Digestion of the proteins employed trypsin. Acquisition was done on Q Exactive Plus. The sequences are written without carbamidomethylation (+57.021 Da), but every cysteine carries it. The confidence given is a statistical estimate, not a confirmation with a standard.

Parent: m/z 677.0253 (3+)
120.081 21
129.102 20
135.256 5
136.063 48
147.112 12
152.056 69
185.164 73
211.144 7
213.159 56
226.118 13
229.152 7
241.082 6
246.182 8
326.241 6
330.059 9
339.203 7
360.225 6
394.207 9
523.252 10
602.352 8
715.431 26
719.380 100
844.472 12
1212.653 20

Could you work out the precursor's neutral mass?
A neutral mass of 2028.054 Da follows from (m/z − 1.00728) × 3.

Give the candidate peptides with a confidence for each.
LVLPAPQIS(ph)DAELQEVVK
How sure: 99%
Other contenders: -

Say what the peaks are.
y1-H2O (129.102) | y1 (147.112) | a2 (185.164) | int LP (211.144) | b2 (213.159) | int PQ (226.118) | y2-NH3 (229.152) | y2 (246.182) | b3 (326.241) | int PQI (339.203) | int PAPQ (394.207) | y5 (602.352) | y6 (715.431) | y13-H3PO4++ (719.380) | y7 (844.472) | y11-H3PO4 (1212.653)